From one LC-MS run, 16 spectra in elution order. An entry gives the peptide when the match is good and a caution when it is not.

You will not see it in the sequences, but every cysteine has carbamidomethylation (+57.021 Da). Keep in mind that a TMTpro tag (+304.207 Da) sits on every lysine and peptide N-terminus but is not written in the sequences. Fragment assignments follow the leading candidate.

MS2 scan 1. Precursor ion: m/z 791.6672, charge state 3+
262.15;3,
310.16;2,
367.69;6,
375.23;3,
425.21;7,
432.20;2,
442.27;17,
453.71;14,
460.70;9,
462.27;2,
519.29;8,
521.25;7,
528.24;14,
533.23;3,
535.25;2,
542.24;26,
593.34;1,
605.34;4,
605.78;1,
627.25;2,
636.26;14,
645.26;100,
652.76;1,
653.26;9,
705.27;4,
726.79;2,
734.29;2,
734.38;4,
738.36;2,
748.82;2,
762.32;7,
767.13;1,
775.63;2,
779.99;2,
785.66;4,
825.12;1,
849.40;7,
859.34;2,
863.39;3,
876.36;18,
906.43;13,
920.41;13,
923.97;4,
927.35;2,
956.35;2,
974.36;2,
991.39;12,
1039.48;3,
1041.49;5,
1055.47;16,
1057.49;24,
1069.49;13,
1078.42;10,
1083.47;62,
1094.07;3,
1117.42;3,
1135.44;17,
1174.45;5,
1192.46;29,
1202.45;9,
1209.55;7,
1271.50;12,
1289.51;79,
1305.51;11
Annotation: -
Candidate peptides: unassigned

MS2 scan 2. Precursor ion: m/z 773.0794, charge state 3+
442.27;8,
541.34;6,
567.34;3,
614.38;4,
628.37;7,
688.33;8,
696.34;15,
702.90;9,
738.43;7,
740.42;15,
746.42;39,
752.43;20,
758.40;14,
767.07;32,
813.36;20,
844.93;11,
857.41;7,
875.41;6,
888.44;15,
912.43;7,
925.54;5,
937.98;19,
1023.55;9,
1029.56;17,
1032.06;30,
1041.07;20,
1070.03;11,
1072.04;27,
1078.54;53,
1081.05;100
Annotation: 813.36 -> y6, 912.43 -> y7, 696.34 -> y11++, 844.93 -> y14++, 888.44 -> y15++, 937.98 -> y16++, 442.27 -> b1, 541.34 -> b2, 628.37 -> b3, 925.54 -> b6, 702.90 -> b10++, 752.43 -> b11++, 767.07 -> parent-NH3+++
Candidate peptides:
1. HVSPVTPPREVPIY[+79.9663]ANR via the M+1 peak | 90%
Bond coverage: 6 of 16
Order not shown by the fragments: P4-T6, P7-E10, P12-R17

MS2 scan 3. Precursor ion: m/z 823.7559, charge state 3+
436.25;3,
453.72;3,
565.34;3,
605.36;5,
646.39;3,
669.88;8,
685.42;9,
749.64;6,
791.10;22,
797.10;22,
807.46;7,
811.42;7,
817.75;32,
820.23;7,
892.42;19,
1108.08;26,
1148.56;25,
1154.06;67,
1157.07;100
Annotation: 685.42 -> y3, 605.36 -> b5++, 669.88 -> b6++, 892.42 -> b9++, 817.75 -> parent-NH3+++
Candidate peptides:
1. TQNKEESY[+79.9663]DFSK via the M+1 peak | 55%

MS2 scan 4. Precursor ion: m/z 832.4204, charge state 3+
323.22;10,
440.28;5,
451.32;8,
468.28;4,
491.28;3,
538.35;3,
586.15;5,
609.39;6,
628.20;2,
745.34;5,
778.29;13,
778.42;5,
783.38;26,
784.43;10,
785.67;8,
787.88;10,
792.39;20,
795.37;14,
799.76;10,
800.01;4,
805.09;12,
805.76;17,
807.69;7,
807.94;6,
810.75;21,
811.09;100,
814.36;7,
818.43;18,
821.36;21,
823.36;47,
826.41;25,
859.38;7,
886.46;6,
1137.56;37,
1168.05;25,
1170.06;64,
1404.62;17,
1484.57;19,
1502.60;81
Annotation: 451.32 -> y1, 538.35 -> y2, 609.39 -> y3, 818.43 -> y8++, 468.28 -> b1, 859.38 -> b4, 440.28 -> a1, 810.75 -> parent-CH4SO+++, 826.41 -> parent-NH3+++, 811.09 -> parent-CH4SO+++ isotope
Candidate peptides:
1. YM[+15.9949]EDSTY[+79.9663]YKASK via the M+1 peak | 45%
2. YM[+15.9949]EDSTYY[+79.9663]KASK via the M+1 peak | 25%
The site of the modification is ambiguous.

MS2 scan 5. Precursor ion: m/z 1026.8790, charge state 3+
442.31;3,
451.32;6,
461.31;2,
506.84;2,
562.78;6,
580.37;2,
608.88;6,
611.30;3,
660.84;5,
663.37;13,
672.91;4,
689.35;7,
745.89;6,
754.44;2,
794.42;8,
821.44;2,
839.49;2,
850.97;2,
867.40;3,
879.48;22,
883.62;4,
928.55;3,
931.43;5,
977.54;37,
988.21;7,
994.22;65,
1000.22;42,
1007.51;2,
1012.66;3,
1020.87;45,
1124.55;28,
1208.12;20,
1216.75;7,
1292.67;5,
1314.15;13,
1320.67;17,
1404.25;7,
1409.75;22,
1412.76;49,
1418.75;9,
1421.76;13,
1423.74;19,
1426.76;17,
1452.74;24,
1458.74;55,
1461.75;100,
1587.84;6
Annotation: 451.32 -> y1, 883.62 -> y2, 442.31 -> y2++, 1012.66 -> y3, 506.84 -> y3++, 580.37 -> y4++, 1216.75 -> y5, 608.88 -> y5++, 672.91 -> y6++, 1587.84 -> y7, 794.42 -> y7++, 850.97 -> y8++, 879.48 -> y9++, 977.54 -> y11++, 1208.12 -> y16++, 461.31 -> b1, 663.37 -> b3, 821.44 -> b5, 1124.55 -> b8, 562.78 -> b8++, 611.30 -> b9++, 1320.67 -> b10, 660.84 -> b10++, 689.35 -> b11++, 745.89 -> b12++, 867.40 -> b13++, 931.43 -> b14++, 1314.15 -> b18++, 1292.67 -> a10, 1020.87 -> parent-NH3+++
Candidate peptides:
1. RSDSASSEPVGIY[+79.9663]QGFEKK via the M+1 peak | 99%
Bond coverage: 14 of 18
Order not shown by the fragments: S2-D3, S4-A5, S6-E8

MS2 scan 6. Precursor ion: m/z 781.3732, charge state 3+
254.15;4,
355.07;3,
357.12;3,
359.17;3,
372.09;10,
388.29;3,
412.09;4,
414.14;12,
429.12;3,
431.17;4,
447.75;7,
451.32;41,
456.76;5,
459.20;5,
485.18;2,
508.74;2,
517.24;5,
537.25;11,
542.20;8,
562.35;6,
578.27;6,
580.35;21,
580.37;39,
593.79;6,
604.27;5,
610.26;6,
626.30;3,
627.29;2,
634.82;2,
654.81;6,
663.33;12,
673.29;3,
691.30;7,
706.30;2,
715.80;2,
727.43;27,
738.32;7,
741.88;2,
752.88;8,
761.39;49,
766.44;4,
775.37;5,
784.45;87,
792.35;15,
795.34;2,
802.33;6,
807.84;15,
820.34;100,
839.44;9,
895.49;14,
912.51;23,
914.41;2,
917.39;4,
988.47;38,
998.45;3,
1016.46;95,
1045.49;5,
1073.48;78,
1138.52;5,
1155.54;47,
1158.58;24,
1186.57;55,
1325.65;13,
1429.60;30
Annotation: -
Candidate peptides: no reliable match

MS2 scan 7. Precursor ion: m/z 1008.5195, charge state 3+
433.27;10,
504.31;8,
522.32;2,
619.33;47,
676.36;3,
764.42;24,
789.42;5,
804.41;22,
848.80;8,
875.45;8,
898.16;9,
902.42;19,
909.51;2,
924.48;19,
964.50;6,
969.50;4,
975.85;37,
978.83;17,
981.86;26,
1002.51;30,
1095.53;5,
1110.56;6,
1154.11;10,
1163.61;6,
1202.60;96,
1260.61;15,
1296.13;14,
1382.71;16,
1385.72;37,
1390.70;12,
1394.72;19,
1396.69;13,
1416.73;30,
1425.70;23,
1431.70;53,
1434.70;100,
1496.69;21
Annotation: 1416.73 -> y9, 1110.56 -> y12++, 1260.61 -> y16++, 1296.13 -> y17++, 433.27 -> b1, 504.31 -> b2, 619.33 -> b3, 676.36 -> b4, 975.85 -> parent-H3PO4+++, 1002.51 -> parent-H2O+++
Candidate peptides:
1. QAN[+0.9840]GGAY[+79.9663]QKPTKQEEFYA | 75%

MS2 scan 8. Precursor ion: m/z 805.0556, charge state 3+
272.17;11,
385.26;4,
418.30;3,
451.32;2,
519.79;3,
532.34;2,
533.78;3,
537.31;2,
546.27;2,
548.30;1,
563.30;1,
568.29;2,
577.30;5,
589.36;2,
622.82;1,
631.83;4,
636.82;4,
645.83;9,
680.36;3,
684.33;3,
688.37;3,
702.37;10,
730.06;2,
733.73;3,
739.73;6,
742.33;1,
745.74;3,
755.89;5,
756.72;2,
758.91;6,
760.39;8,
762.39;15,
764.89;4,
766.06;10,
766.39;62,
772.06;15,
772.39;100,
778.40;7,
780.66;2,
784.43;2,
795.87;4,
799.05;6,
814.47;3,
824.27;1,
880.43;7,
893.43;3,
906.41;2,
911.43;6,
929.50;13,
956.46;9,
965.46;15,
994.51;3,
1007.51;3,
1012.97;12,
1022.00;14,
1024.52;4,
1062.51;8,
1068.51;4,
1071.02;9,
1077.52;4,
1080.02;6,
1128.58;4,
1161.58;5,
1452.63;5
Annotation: 272.17 -> y2, 385.26 -> y3, 742.33 -> y11++, 418.30 -> b1, 532.34 -> b2, 589.36 -> b3, 814.47 -> b5, 929.50 -> b6, 533.78 -> b7++, 577.30 -> b8++, 645.83 -> b9++, 702.37 -> b10++, 758.91 -> b11++, 880.43 -> b12++, 911.43 -> y7-H3PO4, 1024.52 -> y8-H3PO4, 1161.58 -> y9-H3PO4, 568.29 -> b8-H2O++, 636.82 -> b9-H2O++, 965.46 -> b14-H3PO4++, 1022.00 -> b15-H3PO4++, 772.06 -> parent-H3PO4+++, 799.05 -> parent-NH3+++, 772.39 -> parent-H3PO4+++ isotope
Candidate peptides:
1. LNGPQDHSHLLY[+79.9663]ST[+79.9663]IPR via the M+1 peak | 65%
2. LNGPQDHSHLLY[+79.9663]S[+79.9663]TIPR via the M+1 peak | 35%
The site of the modification is ambiguous.

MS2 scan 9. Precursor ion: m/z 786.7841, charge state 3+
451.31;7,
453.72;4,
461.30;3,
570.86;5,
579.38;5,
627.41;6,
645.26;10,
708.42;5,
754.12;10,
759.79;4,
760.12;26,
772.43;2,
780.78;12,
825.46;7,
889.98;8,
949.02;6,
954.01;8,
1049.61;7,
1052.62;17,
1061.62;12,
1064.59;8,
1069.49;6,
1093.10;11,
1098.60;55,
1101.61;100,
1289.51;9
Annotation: 451.31 -> y1, 579.38 -> y2, 708.42 -> y3, 570.86 -> y4++, 627.41 -> y5++, 949.02 -> y10++, 461.30 -> b2, 825.46 -> b9++, 889.98 -> b10++, 954.01 -> b11++, 780.78 -> parent-NH3+++
Candidate peptides:
1. GVGY[+79.9663]ETILKEQK via the M+1 peak | 85%
Bond coverage: 6 of 11
Order not shown by the fragments: G1-V2, G3-I7

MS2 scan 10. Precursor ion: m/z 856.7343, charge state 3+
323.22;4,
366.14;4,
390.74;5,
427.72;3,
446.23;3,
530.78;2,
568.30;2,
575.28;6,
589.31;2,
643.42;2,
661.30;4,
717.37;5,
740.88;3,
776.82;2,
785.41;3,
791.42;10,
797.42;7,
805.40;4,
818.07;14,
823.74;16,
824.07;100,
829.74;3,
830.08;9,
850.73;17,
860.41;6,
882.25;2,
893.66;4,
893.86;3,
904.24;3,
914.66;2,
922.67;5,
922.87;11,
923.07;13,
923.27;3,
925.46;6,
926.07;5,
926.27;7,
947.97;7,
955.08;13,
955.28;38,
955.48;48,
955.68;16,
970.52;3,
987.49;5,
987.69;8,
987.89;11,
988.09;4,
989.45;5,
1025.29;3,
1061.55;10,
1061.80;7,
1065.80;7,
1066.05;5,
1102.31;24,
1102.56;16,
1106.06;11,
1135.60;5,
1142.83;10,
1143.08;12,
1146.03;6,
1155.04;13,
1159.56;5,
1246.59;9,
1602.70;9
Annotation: 446.23 -> y4, 575.28 -> y5, 860.41 -> y8, 989.45 -> y9, 1159.56 -> y11, 1246.59 -> y12, 1602.70 -> y14, 661.30 -> b7++, 643.42 -> b3-H3PO4, 390.74 -> b4-H3PO4++, 1061.55 -> b6-NH3, 530.78 -> b6-H2O++, 740.88 -> b10-H3PO4++, 805.40 -> b11-H3PO4++, 947.97 -> b14-H3PO4++, 823.74 -> parent-H3PO4+++, 850.73 -> parent-NH3+++, 824.07 -> parent-H3PO4+++ isotope
Candidate peptides:
1. RIS[+79.9663]HSLY[+79.9663]SGIEGLDESPSR via the M+1 peak | 70%
2. RIS[+79.9663]HS[+79.9663]LYSGIEGLDESPSR via the M+1 peak | 20%
3. RISHS[+79.9663]LY[+79.9663]SGIEGLDESPSR via the M+1 peak | 10%
The site of the modification is ambiguous.

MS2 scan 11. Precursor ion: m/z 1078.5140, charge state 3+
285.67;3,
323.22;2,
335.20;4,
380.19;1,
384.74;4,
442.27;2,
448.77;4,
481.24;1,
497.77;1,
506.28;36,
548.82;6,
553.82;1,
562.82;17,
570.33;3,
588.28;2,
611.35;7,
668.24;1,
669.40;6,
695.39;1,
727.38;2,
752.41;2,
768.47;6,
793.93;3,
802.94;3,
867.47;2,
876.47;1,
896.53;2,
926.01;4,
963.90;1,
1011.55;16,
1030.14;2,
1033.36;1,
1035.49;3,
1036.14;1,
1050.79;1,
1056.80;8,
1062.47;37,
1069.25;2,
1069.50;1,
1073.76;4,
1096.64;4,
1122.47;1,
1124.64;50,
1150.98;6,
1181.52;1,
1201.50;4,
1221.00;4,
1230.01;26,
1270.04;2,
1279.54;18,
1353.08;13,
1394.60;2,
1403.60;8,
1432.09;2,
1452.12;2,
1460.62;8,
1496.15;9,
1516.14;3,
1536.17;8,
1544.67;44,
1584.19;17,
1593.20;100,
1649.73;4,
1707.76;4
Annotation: 442.27 -> b1, 570.33 -> b2, 285.67 -> b2++, 669.40 -> b3, 335.20 -> b3++, 768.47 -> b4, 384.74 -> b4++, 896.53 -> b5, 448.77 -> b5++, 1011.55 -> b6, 506.28 -> b6++, 1124.64 -> b7, 562.82 -> b7++, 611.35 -> b8++, 695.39 -> b10++, 752.41 -> b11++, 802.94 -> b12++, 876.47 -> b13++, 926.01 -> b14++, 497.77 -> b6-NH3++, 553.82 -> b7-H2O++, 793.93 -> b12-H2O++, 867.47 -> b13-H2O++, 1096.64 -> a7, 380.19 -> internal PPAN, 481.24 -> internal PPANT
Candidate peptides:
1. HQVVQDLPPANTFVGTGDTTSTGSEQY[+79.9663] | 80%

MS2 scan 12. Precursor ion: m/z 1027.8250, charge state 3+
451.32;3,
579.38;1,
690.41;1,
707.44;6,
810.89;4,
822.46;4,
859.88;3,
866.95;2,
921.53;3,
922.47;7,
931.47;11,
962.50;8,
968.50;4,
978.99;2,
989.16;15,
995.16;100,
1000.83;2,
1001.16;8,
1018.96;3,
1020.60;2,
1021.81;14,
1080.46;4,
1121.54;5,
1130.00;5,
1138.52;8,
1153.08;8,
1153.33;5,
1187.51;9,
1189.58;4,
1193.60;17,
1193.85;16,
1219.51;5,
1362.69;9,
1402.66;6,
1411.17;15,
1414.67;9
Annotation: 451.32 -> y1, 579.38 -> y2, 707.44 -> y3, 822.46 -> y4, 921.53 -> y5, 1020.60 -> y6, 1362.69 -> y8, 866.95 -> y11++, 931.47 -> y12++, 1189.58 -> y18++, 1219.51 -> b10, 859.88 -> b14++, 1080.46 -> b17++, 1130.00 -> b18++, 1187.51 -> b19++, 690.41 -> y3-NH3, 922.47 -> y12-H2O++, 1121.54 -> b10-H3PO4, 810.89 -> b14-H3PO4++, 1138.52 -> b19-H3PO4++, 1021.81 -> parent-NH3+++
Candidate peptides:
1. SSGS[+79.9663]GSSVADERVDY[+79.9663]VVVDQQK via the M+1 peak | 35%
2. SS[+79.9663]GSGSSVADERVDY[+79.9663]VVVDQQK via the M+1 peak | 20%
3. S[+79.9663]SGSGSSVADERVDY[+79.9663]VVVDQQK via the M+1 peak | 15%
4. SSGSGS[+79.9663]SVADERVDY[+79.9663]VVVDQQK via the M+1 peak | 10%
The site of the modification is ambiguous.

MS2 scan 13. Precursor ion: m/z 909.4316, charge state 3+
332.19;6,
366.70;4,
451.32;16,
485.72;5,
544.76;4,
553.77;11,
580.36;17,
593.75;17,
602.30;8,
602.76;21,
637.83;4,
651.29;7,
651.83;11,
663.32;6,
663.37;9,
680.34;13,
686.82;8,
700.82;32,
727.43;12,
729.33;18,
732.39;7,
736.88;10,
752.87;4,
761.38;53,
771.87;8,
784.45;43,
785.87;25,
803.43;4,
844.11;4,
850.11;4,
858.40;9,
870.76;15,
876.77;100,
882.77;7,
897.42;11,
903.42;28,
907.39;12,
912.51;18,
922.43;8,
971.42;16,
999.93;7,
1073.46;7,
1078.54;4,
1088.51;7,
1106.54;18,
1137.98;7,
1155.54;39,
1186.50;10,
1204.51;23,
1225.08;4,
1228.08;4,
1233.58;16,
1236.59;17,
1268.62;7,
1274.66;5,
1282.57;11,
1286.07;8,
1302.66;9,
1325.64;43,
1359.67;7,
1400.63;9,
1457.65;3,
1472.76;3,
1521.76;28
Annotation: 451.32 -> y1, 580.36 -> y2, 727.43 -> y3, 784.45 -> y4, 912.51 -> y5, 1155.54 -> y6, 1268.62 -> y7, 1325.64 -> y8, 663.32 -> y8++, 1521.76 -> y10, 761.38 -> y10++, 663.37 -> b3, 332.19 -> b3++, 1204.51 -> b8, 602.76 -> b8++, 651.29 -> b9++, 1400.63 -> b10, 700.82 -> b10++, 1457.65 -> b11, 729.33 -> b11++, 785.87 -> b12++, 907.39 -> b13++, 971.42 -> b14++, 999.93 -> b15++, 1073.46 -> b16++, 1137.98 -> b17++, 752.87 -> y10-NH3++, 732.39 -> b4-H3PO4, 366.70 -> b4-H3PO4++, 803.43 -> b5-H3PO4, 485.72 -> b6-H2O++, 1106.54 -> b8-H3PO4, 1186.50 -> b8-H2O, 553.77 -> b8-H3PO4++, 593.75 -> b8-H2O++, 602.30 -> b9-H3PO4++, 1302.66 -> b10-H3PO4, 651.83 -> b10-H3PO4++, 1359.67 -> b11-H3PO4, 680.34 -> b11-H3PO4++, 1472.76 -> b12-H3PO4, 736.88 -> b12-H3PO4++, 858.40 -> b13-H3PO4++, 922.43 -> b14-H3PO4++, 903.42 -> parent-NH3+++
Candidate peptides:
1. RSDS[+79.9663]ASSEPVGIY[+79.9663]QGFEK via the M+1 peak | 85%
2. RSDSAS[+79.9663]SEPVGIY[+79.9663]QGFEK via the M+1 peak | 10%
The site of the modification is ambiguous.
Bond coverage: 11 of 17
Order not shown by the fragments: R1-D3, S4-E8

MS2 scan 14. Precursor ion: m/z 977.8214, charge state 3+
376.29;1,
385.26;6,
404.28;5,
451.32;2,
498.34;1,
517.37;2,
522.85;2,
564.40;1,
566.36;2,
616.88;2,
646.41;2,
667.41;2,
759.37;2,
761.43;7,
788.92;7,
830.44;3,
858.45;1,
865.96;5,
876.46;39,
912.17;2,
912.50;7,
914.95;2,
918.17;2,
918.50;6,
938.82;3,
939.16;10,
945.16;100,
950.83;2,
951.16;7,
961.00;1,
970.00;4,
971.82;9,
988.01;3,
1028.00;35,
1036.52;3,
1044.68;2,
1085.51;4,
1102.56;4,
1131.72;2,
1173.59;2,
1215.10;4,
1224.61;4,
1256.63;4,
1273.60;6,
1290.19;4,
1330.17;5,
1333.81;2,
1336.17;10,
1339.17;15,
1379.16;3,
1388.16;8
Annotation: 385.26 -> y3, 498.34 -> y4, 1044.68 -> y7, 522.85 -> y7++, 1131.72 -> y8, 566.36 -> y8++, 616.88 -> y9++, 1333.81 -> y10, 667.41 -> y10++, 788.92 -> y11++, 914.95 -> y13++, 1028.00 -> y15++, 1085.51 -> y16++, 404.28 -> b1, 517.37 -> b2, 646.41 -> b3, 761.43 -> b4, 876.46 -> b5, 1102.56 -> b7, 1173.59 -> b8, 1273.60 -> b17++, 830.44 -> y12-H3PO4++, 865.96 -> y13-H3PO4++, 1036.52 -> y16-H3PO4++, 1215.10 -> y19-H3PO4++, 858.45 -> b5-H2O, 1256.63 -> b9-H3PO4, 1224.61 -> b17-H3PO4++, 376.29 -> a1, 971.82 -> parent-NH3+++
Candidate peptides:
1. VLEDDPEAT[+79.9663]Y[+79.9663]TTSGGKIPIR via the M+1 peak | 98%
Bond coverage: 14 of 19
Order not shown by the fragments: P6-E7, G14-K16, P18-R20

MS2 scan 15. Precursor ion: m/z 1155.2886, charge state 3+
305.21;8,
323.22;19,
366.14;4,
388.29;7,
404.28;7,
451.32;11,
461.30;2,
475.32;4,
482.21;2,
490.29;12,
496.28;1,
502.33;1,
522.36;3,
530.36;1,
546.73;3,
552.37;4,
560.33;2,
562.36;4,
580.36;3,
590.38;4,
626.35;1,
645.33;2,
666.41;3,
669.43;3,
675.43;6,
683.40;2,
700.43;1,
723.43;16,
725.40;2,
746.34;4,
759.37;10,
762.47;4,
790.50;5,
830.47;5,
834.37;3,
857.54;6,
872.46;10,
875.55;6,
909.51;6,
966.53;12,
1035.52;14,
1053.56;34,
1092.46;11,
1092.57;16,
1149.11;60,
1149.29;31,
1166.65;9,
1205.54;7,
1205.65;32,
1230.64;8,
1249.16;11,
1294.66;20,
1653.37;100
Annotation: 451.32 -> y1, 552.37 -> y2, 1149.11 -> y14++, 1205.65 -> y15++, 1249.16 -> y16++, 562.36 -> b3, 675.43 -> b4, 1149.29 -> parent-NH3+++
Candidate peptides:
1. ISGLQYSIPDTENQTLNY[+79.9663]GKTK via the M+1 peak | 50%

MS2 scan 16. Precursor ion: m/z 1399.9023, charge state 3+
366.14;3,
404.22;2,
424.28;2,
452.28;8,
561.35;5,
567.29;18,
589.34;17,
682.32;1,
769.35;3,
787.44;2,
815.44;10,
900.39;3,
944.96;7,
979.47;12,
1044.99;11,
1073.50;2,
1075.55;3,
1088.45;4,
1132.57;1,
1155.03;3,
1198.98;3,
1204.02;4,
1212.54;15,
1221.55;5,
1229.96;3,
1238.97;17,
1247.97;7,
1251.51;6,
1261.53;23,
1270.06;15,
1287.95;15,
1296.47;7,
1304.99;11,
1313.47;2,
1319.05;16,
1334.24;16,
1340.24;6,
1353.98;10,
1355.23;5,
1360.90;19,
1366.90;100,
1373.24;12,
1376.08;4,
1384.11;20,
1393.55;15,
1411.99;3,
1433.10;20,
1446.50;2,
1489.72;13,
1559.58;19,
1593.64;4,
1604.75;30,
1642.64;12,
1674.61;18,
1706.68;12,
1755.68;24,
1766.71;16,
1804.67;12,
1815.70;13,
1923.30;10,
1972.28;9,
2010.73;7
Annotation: 404.22 -> y4, 567.29 -> y5, 682.32 -> y6, 769.35 -> y7, 900.39 -> y8, 1088.45 -> y10, 1446.50 -> y12, 1559.58 -> y13, 1674.61 -> y14, 1296.47 -> y21++, 1353.98 -> y22++, 452.28 -> b1, 589.34 -> b2, 815.44 -> b4, 1075.55 -> b6, 1132.57 -> b7, 1489.72 -> b10, 1604.75 -> b11, 944.96 -> b13++, 1204.02 -> b17++, 1261.53 -> b18++, 1319.05 -> b19++, 1433.10 -> b21++, 1313.47 -> y11-H2O, 1287.95 -> y21-NH3++, 1304.99 -> y22-H3PO4++, 979.47 -> b14-H3PO4++, 1044.99 -> b15-H3PO4++, 1073.50 -> b16-H3PO4++, 1155.03 -> b17-H3PO4++, 1212.54 -> b18-H3PO4++, 1270.06 -> b19-H3PO4++, 1384.11 -> b21-H3PO4++, 561.35 -> a2, 787.44 -> a4, 1393.55 -> parent-NH3+++
Candidate peptides:
1. FHPEPYGLEDDQRS[+79.9663]MGYDDLDY[+79.9663]GMMSDYGTAR via the M+2 peak | 99%
Bond coverage: 19 of 31
Order not shown by the fragments: P3-E4, P5-Y6, L8-D10, Q12-R13, S14-Y17, G23-M24, G29-R32

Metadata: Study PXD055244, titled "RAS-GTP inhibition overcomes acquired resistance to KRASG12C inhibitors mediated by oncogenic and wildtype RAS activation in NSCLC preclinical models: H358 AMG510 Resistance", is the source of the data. Material from Homo sapiens was analysed. The study examines how non-small cell lung cancer cells acquire resistance to the KRAS G12C inhibitor AMG510 (sotorasib). Parental and AMG510-resistant H358 cells, each untreated or treated with AMG510 in triplicate, were multiplexed with TMT. They were profiled for protein expression, global phosphorylation (IMAC) and tyrosine phosphorylation. Sample details: strain: NCI-H358; material: cells; mixed: parental and AMG510-resistant cells, untreated or AMG510-treated, 3 replicates each. Proteins were subjected to digestion with trypsin. Recorded on Q Exactive.